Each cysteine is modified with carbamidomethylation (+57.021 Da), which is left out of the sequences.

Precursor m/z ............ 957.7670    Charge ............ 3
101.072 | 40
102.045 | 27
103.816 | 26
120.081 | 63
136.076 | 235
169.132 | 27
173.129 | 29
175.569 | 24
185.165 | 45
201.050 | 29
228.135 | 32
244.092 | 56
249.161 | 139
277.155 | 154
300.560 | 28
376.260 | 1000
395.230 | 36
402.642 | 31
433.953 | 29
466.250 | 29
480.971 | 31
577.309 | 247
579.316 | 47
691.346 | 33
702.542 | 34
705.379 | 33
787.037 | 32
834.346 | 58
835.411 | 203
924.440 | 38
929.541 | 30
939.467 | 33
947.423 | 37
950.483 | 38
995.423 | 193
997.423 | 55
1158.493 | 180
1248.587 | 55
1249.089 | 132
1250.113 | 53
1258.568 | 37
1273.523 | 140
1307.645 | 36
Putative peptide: YLFPGECQYVLVQDYCGSNPGTFR at M+1
Confidence: favoured
Also possible: YLFPGECQ(+0.98)YVLVQDYCGSNPGTFR [outside chance]
Protein match: von Willebrand factor (VWF, P04275); Residues: 883-906
Ion assignments (best match):
101.072	immonium Q
120.081	immonium F
136.076	immonium Y
228.135	int(VQ)
244.092	int(QD)
249.161	a2
277.155	b2
577.309	y5
691.346	y6
835.411	y8
995.423	b8
1158.493	b9
1273.523	y11

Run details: Material from Homo sapiens was analysed. The sample: strain: primary HUVEC; material: umbilical vein endothelial cells; mixed conditions: Rickettsia conorii infected vs LPS stimulated. The peptides result from digestion with trypsin. Frag. method: HCD.